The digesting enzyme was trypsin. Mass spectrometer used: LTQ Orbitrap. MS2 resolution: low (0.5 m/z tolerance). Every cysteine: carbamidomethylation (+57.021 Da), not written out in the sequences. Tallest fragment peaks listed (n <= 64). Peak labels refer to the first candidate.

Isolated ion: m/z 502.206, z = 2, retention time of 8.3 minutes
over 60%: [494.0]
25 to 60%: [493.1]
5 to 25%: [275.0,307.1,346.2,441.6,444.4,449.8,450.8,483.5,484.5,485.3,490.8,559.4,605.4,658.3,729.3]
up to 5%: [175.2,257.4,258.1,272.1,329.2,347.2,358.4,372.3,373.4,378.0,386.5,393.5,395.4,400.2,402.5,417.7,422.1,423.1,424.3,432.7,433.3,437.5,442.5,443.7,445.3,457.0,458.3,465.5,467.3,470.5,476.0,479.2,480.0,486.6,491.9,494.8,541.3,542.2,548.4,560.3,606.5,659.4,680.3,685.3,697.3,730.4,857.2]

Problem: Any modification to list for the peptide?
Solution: None.

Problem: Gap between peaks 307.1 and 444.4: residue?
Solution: Gap 137.3: histidine (H), residue mass 137.1.

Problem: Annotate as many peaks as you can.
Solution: {"y2 +CK": 307.1, "y3 +H": 444.4, "y4 +D": 559.4, "y5 +V": 658.3, "y6 +A": 729.3, "b3 +CNA": 346.2, "b6 +VDH": 697.3, "y4-H2O": 541.3, "b3-NH3": 329.2, "precursor-H2O²⁺": 493.1, "y5 M+1": 659.4, "y6 M+1": 730.4}

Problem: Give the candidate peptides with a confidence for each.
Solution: CNAVDHCK (firm)

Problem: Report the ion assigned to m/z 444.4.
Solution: m/z 444.4 is y3: the last 3 residues (HCK), charge 1+.

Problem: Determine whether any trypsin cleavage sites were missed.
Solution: Missed sites: 0.

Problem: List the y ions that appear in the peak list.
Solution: y2, y3, y4, y5 and y6.